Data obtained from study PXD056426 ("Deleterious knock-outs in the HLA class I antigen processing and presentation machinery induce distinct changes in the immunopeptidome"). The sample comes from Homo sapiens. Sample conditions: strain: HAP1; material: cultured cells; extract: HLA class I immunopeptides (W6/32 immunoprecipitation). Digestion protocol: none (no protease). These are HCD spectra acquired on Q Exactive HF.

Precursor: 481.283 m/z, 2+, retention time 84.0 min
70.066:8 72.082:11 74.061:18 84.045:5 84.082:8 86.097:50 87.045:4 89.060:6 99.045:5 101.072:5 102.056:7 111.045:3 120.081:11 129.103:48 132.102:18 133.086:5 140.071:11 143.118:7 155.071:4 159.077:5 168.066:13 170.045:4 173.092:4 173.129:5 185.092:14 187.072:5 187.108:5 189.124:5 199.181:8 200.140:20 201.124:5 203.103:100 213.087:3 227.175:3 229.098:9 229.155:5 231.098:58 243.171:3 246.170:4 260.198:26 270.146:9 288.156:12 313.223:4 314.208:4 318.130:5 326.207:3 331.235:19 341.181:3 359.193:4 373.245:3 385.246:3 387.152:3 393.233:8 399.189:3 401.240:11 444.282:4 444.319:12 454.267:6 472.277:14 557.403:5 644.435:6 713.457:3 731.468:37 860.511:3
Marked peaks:
- 74.061: a1
- 84.045: E-H2O immonium
- 84.082: K-NH3 immonium
- 86.097: L/I immonium
- 102.056: E immonium
- 132.102: y1
- 173.129: int(SL-CO)
- 199.181: int(LL-CO)
- 200.140: int(AK)
- 201.124: int(SL)
- 203.103: a2
- 213.087: b2-H2O
- 227.175: int(LL)
- 231.098: b2
- 243.171: y2-NH3
- 260.198: y2
- 270.146: int(SSL-H2O)
- 288.156: int(SSL)
- 313.223: y3-H2O
- 314.208: y3-NH3
- 318.130: b3
- 331.235: y3
- 385.246: int(SLLA)
- 387.152: b4-H2O
- 401.240: int(SSLL)
- 444.319: y4
- 472.277: precursor-H2O 2+
- 557.403: y5
- 644.435: y6
- 713.457: y7-H2O
- 731.468: y7
- 860.511: y8
Top hit: TESSLLAKL [firm, 99%]
PTMs: none | Taxon: Homo sapiens | Neutral mass: 960.551 Da | Residues whose order the peaks leave open: none